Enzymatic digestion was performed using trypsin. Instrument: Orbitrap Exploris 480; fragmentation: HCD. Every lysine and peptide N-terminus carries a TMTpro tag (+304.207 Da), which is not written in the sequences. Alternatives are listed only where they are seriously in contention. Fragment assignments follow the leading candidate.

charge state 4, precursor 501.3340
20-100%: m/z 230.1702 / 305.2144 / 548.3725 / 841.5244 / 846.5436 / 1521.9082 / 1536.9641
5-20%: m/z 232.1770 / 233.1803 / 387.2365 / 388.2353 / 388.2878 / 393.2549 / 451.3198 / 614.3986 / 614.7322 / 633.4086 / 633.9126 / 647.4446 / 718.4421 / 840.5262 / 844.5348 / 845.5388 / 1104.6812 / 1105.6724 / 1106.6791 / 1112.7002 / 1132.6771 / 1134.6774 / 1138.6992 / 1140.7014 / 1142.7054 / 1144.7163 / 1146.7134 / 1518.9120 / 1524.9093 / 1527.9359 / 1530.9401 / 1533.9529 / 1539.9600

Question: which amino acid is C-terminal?
Lysine, symbol K.

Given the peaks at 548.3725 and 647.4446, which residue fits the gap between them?
Between the peaks lies a gap of 99.0721, matching valine (V), for which the residue mass is 99.0684.

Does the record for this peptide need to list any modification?
No, nothing to report.

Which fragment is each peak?
y2	548.3725
whole tag	305.2144
y1	451.3198
y3	647.4446
y6++ M+1	633.9126
internal-GEKV	718.4421
y6++	633.4086

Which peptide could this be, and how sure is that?
KGEKVPK
P(correct): 98%

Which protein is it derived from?
Non-histone chromosomal protein HMG-17 (HMGN2, P05204), residues 48 to 54.

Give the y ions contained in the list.
y1, y2, y3 and y6.

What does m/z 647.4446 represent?
m/z 647.4446 corresponds to y3, i.e. the last 3 residues (VPK), charge 1+.